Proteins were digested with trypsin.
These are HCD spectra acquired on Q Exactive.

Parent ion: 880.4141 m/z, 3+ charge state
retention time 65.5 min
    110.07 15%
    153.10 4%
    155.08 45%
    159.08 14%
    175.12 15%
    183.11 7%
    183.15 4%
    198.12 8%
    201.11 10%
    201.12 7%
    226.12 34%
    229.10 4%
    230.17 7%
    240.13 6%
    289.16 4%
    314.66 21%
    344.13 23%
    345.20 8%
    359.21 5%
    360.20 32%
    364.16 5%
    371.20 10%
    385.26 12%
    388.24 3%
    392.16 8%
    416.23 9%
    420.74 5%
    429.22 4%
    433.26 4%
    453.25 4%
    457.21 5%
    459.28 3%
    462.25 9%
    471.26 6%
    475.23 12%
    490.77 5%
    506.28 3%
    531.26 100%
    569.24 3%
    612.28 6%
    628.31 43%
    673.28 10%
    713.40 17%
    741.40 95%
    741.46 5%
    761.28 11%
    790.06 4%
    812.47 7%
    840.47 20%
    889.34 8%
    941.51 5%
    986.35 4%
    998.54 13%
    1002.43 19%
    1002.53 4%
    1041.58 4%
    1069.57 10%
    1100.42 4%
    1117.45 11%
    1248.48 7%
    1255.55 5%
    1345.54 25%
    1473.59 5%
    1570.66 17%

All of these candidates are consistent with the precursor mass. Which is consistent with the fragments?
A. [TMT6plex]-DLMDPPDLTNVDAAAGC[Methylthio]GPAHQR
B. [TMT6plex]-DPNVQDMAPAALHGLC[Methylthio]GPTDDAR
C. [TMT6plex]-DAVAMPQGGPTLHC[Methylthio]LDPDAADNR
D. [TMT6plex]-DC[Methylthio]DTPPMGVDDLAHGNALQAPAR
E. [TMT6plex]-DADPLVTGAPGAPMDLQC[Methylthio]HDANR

[TMT6plex]-DADPLVTGAPGAPMDLQC[Methylthio]HDANR, candidate E. In terms of matched b and y ions, the counts are 2 for A, 2 for B, 5 for C, 4 for D and 22 for E.

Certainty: near certain, 99%
Explained peaks: b3+ 531.26, b5+ 741.40, internal PG 155.08, b4+ 628.31, internal GAP 226.12, y3+ 360.20, y11+ 1345.54, internal PMD 344.13, b6+ 840.47, y8+ 1002.43, y14+ 1570.66, a5+ 713.40, immonium H 110.07, y1+ 175.12, internal TG 159.08, b8+ 998.54, y4+ 475.23, y6+ 761.28, y9+ 1117.45, b9+ 1069.57, y11++ 673.28, internal PM-CO 201.11, b2+ 416.23, y7+ 889.34, b1+ 345.20, a6+ 812.47, intact tag 230.17, internal VT-H2O 183.11, internal VT 201.12, y10+ 1248.48, y5+ 612.28, y4-H2O+ 457.21, b7+ 941.51, a9+ 1041.58, y2+ 289.16, internal PM 229.10, y9-NH3+ 1100.42, internal PGAPMD 569.24, a2+ 388.24